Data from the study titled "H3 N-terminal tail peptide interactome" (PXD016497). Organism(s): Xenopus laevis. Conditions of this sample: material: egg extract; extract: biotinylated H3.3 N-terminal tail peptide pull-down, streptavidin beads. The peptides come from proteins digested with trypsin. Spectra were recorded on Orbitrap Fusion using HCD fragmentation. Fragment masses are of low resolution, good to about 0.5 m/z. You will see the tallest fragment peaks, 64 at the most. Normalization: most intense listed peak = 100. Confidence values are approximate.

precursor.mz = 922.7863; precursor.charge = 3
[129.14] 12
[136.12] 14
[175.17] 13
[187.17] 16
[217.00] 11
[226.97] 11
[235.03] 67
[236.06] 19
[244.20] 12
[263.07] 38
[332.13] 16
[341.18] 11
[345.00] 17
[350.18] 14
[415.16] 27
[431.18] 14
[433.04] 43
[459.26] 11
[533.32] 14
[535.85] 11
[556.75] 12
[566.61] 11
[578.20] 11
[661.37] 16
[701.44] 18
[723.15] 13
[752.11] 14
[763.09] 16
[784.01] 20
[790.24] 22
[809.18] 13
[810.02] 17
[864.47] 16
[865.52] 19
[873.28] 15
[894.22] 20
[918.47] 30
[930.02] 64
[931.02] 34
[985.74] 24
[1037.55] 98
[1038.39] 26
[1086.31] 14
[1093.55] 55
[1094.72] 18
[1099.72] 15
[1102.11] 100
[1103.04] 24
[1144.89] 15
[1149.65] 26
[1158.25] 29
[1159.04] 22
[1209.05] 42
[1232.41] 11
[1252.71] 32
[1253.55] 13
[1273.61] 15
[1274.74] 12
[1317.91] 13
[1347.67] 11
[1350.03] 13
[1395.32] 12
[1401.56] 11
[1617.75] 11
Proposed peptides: {"DFSTIESQLQDTQELLQEETRQK": "99%"}
Formula: C116H188N32O46 | Error: +0.6 ppm | Intensity explained: 52% | Species: Xenopus laevis | Order not fixed by the main ion series: D1-F2, T4-I5, S7-Q8, E14-L16, E19-T20, R21-K23
Peak identities: 235.03 -> a2+, 263.07 -> b2+, 332.13 -> b3-H2O+, 350.18 -> b3+, 431.18 -> y3+, 433.04 -> b4-H2O+, 661.37 -> y5+, 701.44 -> y11++, 752.11 -> y12++, 790.24 -> y6+, 864.47 -> y14-H2O++, 873.28 -> y14++, 918.47 -> y7+, 930.02 -> y15++, 1037.55 -> y17++, 1102.11 -> y18++, 1149.65 -> b10+ or y19-H2O++, 1209.05 -> y20++, 1252.71 -> y21++, 1273.61 -> y10+, 1274.74 -> y10+ isotope, 1347.67 -> b12-H2O+, 1401.56 -> y11+, 1617.75 -> y13+